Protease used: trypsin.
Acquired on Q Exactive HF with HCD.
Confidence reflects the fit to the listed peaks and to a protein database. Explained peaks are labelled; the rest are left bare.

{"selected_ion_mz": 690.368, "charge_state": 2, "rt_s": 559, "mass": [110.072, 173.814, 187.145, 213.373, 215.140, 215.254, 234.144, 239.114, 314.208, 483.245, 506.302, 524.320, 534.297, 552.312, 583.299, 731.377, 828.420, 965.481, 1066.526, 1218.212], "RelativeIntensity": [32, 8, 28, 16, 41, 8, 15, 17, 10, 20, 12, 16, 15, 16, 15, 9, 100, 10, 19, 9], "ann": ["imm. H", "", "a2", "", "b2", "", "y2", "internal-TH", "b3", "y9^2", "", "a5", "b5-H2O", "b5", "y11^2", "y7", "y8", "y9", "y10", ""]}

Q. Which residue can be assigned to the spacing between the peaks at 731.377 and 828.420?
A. With a residue mass of 97.053, proline (P) matches the gap of 97.043.

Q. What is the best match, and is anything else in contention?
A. TIVTHPASTTHSK
Probability correct: 99%